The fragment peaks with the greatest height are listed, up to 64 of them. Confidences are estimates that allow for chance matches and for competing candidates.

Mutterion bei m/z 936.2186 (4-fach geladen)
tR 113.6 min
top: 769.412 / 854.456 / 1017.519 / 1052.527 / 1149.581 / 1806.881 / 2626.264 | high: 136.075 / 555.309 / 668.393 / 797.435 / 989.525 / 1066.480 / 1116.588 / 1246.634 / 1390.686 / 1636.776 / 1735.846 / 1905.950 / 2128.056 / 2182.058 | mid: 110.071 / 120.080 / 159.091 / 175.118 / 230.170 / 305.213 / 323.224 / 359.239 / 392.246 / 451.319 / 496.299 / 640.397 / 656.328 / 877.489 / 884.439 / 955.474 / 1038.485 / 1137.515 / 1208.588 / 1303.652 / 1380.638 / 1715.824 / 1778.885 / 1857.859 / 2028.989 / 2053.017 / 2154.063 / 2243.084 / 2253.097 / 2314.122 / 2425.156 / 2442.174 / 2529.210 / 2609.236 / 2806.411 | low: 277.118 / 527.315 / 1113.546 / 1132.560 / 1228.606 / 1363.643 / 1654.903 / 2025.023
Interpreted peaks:
110.071 imm. H
120.080 imm. F
136.075 imm. Y
175.118 y1
277.118 internal-FE
305.213 whole tag
359.239 y3
392.246 b1
496.299 y4
527.315 a2
555.309 b2
640.397 a3
656.328 y5
668.393 b3
769.412 y6
797.435 b4
854.456 b5
884.439 y7
955.474 y8
989.525 a6
1017.519 b6
1052.527 y9
1116.588 b7
1132.560 y10-NH3
1149.581 y10
1246.634 y11
1303.652 y12
1390.686 y13
1636.776 b12
1735.846 b13
1778.885 a14
1806.881 b14
1905.950 b15
2025.023 a16
2053.017 b16
2154.063 a17
2182.058 b17
2243.084 y21
2253.097 b18
2314.122 y22
2425.156 y23-NH3
2442.174 y23
2529.210 y24
2609.236 y25-NH3
2626.264 y25
Leading candidate: [+304.2071]-SYIEGYVPSQADVAVFEAVSGPPPADLC[+57.0215]HALR plus a sodium ion in place of a proton (+21.982 Da), site not determined (fairly high)
Protein match: Elongation factor 1-beta (Eef1b, O70251)
Residues: 23-54
Organism: Mus musculus
Neutral mass: 3740.845 Da

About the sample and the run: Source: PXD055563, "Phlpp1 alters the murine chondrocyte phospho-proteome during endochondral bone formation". Sample origin: Mus musculus. Sample conditions: material: chondrocytes; extract: total protein (unenriched); fraction: 12. Peptides were produced with trypsin as the protease. The data come from Orbitrap Fusion Lumos.